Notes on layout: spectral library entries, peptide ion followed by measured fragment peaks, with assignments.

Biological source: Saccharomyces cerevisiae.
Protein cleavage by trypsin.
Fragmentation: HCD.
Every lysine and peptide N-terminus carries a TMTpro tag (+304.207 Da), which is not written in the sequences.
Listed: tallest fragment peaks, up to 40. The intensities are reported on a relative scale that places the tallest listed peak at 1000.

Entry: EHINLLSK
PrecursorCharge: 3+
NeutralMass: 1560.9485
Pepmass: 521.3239
mass,norm. int.,ion
110.071,101,immonium H
174.188,59,
178.394,52,
200.139,74,internal IN-CO
228.134,80,internal IN
230.170,57,
235.111,35,
253.122,177,
272.164,129,
286.162,400,b2++
305.215,72,cleaved tag
326.159,106,
328.707,57,
342.704,201,b3++
377.215,44,
385.728,103,
390.720,33,b4-H2O++
397.197,90,
399.726,1000,b4++
425.800,213,
433.757,52,
434.258,332,b1+
442.270,65,
451.321,225,y1+
456.268,150,b5++
488.236,155,
490.299,60,
525.450,345,
538.353,620,y2+
538.833,38,
543.322,101,a2+
547.342,35,
571.317,671,b2+
598.479,55,
651.437,307,y3+
684.400,75,b3+
764.521,91,y4+
789.562,48,
798.443,43,b4+
878.563,104,y5+
Probability correct: 0.99

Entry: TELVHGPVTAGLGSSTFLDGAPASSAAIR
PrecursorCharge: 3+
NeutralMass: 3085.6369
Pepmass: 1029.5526
mass,norm. int.,ion
110.071,154,immonium H
175.119,159,y1+
178.393,323,
178.400,192,
442.761,182,b5++
471.272,335,b6++
519.799,103,b7++
535.306,198,b2+
555.335,287,
569.333,180,b8++
569.834,200,b8++ 13C
610.852,332,b9-H2O++
619.856,117,b9++
646.370,114,b10-H2O++
648.389,392,b3+
655.375,129,b10++
683.886,313,b11++
726.933,158,
740.931,115,
747.457,927,b4+
768.939,126,b13++
772.430,586,y8+
812.957,95,
843.467,87,y9+
884.515,380,b5+
888.481,131,
897.489,142,b16-H2O++
900.488,1000,y10+
941.538,174,b6+
1015.515,406,y11+
1094.584,87,
1128.598,345,y12+
1275.669,204,y13+
1376.716,169,y14+
1463.749,198,y15+
1550.782,121,y16+
1607.801,379,y17+
1777.900,157,y19+
1778.907,196,y19+ 13C
1848.944,102,y20+
Probability correct: 0.99

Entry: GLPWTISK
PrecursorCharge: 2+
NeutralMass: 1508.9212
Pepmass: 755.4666
mass,norm. int.,ion
149.528,94,
149.532,140,
149.536,124,
178.395,446,
230.170,209,
233.180,107,
284.139,95,internal PW
305.214,221,cleaved tag
362.236,709,b1+
385.187,111,internal PWT
418.297,91,
447.325,433,a2+
451.320,402,y1+
475.320,917,b2+
538.352,495,y2+
651.436,233,y3+
730.456,107,a4+
731.459,107,
752.483,291,y4+
758.452,198,b4+
789.478,66,
842.490,71,
859.498,127,b5+
860.501,217,
875.481,66,
880.493,81,
881.502,85,
939.565,98,
955.576,116,
973.584,150,
1035.614,282,y6+
1036.617,1000,
1060.619,147,
1206.723,85,
1348.806,128,
1349.796,474,
1352.802,159,
1353.803,183,
1354.809,209,
1355.810,360,
Probability correct: 0.99

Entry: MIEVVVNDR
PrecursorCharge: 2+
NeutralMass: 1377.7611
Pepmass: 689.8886
mass,norm. int.,ion
110.071,107,
175.119,645,y1+
178.394,212,
230.170,166,
233.180,69,
273.119,62,y2-NH3+
290.145,64,y2+
305.214,161,cleaved tag
376.251,74,
387.162,90,y3-NH3+
436.255,170,b1+
451.320,156,
518.325,81,
538.351,90,
678.380,196,b3+
701.392,124,y6+
702.395,136,
704.388,226,
777.448,209,b4+
778.452,234,
831.436,72,
876.516,139,b5+
877.519,241,
944.520,199,
1058.549,82,
1075.561,111,
1150.605,134,
1201.607,146,
1204.622,83,
1205.632,107,
1207.623,130,
1217.635,326,
1218.632,998,
1219.631,1000,
1221.641,459,
1222.642,851,
1223.646,887,
1224.650,988,
1251.638,63,
1252.644,64,
Probability correct: 0.99